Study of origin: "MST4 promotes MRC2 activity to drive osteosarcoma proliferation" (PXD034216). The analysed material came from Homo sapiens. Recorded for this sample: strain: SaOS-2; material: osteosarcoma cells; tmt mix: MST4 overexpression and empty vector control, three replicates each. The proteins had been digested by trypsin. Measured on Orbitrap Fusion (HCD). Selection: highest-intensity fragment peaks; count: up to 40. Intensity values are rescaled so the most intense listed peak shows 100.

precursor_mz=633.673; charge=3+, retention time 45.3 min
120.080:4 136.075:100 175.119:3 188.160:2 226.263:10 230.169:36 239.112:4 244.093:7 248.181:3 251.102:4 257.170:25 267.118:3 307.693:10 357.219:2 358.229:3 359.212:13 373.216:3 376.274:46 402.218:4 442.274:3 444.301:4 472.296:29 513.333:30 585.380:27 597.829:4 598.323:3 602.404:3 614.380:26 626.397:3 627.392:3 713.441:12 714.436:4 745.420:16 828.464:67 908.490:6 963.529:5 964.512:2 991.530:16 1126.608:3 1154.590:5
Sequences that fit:
1. [+229.1629]-ELLQDYYMTHK[+229.1629] - 0.99
Modifications: a TMT 6/10/11-plex tag on the N-terminus and a TMT 6/10/11-plex tag on K11
Elemental formula: C81[13C]8H137N17[15N]2O24S
Monoisotopic mass: 1898.0014 Da
Matched intensity: 88%
From protein: Zinc fingers and homeoboxes protein 3 (ZHX3, Q9H4I2)
Protein positions: 848-858
Protein's organism: Homo sapiens
Fragment matches: immonium Y 136.075; b5 828.464; y1 376.274; whole tag 230.169; y2 513.333; b2 472.296; b3 585.380; y3 614.380; y2(2+) 257.170; b6 991.530; y4 745.420; b1 359.212; b4 713.441; y3(2+) 307.693; internal-QD 244.093; y5 908.490; b7 1154.590; a6 963.529; a2 444.301; internal-TH 239.112; y4(2+) 373.216